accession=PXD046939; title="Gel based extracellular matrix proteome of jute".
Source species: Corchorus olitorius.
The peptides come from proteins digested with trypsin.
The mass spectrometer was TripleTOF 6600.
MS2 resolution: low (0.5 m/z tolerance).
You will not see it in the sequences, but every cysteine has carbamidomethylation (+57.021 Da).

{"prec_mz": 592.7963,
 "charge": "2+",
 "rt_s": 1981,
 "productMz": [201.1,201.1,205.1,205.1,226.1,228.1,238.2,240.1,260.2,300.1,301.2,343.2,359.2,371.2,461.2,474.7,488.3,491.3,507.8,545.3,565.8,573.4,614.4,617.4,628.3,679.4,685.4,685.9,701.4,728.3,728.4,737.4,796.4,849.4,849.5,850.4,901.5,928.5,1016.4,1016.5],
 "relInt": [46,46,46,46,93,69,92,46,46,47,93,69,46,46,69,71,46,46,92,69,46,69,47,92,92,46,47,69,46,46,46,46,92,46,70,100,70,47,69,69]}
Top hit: APDSYYVELK
How sure: 90%
Chemical formula: C55H81N11O18
Monoisotopic mass: 1183.5761 Da
Mass error: +1.6 ppm
Explained intensity: 15%
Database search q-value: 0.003
Source protein: Aminotransferase, class I/classII (COLO4_12196, A0A1R3K1T2)
Observed mass: 1183.578 Da
Marked peaks: 260.2 y2, 488.3 y4, 901.5 y7, 1016.4 y8, 371.2 b4, 796.4 b7